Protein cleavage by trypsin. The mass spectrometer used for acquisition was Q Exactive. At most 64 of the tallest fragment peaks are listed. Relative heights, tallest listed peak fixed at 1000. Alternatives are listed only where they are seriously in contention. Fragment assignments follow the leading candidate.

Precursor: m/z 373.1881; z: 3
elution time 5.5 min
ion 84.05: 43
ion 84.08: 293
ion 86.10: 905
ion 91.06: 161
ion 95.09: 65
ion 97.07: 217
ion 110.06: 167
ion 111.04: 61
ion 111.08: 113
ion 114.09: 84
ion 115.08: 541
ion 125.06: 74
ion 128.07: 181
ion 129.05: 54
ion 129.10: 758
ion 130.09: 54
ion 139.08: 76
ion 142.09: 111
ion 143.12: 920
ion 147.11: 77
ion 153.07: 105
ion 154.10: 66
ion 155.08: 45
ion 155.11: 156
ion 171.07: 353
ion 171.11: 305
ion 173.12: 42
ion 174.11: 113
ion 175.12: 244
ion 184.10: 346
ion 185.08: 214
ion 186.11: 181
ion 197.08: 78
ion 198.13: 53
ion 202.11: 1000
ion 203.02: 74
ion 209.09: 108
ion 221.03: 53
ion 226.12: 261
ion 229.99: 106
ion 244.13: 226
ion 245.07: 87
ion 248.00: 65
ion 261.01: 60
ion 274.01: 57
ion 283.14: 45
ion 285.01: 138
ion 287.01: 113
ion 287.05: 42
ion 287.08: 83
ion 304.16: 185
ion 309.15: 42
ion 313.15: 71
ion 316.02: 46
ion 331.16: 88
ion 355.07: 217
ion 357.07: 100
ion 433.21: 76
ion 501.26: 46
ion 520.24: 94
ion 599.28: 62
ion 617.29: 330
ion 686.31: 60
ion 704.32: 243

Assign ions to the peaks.
y1 (175.12), y2 (304.16), y3 (433.21), y4 (520.24), y5 (617.29), y5²⁺ (309.15), y6 (704.32), b2 (171.11), b5 (501.26), y5-H2O (599.28), y6-H2O (686.31), a2 (143.12), internal-DKS-H2O (313.15), internal-DKS (331.16), E-H2O immonium (84.05), K-NH3 immonium (84.08), L/I immonium (86.10)

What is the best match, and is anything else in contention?
GLDKSPSEER (confident, 99%)

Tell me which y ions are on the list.
y1, y2, y3, y4, y5 and y6.